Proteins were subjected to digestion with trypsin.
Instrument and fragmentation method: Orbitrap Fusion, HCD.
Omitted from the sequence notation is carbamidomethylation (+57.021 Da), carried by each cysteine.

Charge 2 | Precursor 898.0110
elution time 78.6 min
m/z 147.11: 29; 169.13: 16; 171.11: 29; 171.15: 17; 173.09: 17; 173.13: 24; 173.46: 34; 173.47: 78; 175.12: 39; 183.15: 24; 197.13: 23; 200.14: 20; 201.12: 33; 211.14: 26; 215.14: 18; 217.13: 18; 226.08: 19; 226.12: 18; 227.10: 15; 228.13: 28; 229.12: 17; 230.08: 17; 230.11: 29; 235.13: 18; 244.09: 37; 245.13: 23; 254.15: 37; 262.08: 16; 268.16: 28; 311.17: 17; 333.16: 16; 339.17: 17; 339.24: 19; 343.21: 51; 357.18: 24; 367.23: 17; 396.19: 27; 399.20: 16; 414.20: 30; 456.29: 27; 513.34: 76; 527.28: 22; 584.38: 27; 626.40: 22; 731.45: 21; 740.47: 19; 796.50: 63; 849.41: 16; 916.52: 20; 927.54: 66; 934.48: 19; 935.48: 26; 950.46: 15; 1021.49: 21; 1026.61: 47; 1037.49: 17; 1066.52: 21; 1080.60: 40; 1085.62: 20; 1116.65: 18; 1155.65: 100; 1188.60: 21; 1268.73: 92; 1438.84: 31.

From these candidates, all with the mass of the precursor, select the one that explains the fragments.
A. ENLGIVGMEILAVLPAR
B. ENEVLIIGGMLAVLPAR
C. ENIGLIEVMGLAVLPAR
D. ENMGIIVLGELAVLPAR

Answer: C
Count of matched b and y ions: 10 for A, 6 for B, 14 for C and 5 for D.

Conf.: 0.99
Identified fragments:
- y1+, 175.12
- b2-H2O+, 226.08
- b2+, 244.09
- b3-H2O+, 339.17
- y3+, 343.21
- b3+, 357.18
- b4-H2O+, 396.19
- b4+, 414.20
- y4+, 456.29
- b5+, 527.28
- y6+, 626.40
- y8+, 796.50
- y9+, 927.54
- y10+, 1026.61
- y11+, 1155.65
- y12+, 1268.73
- y14+, 1438.84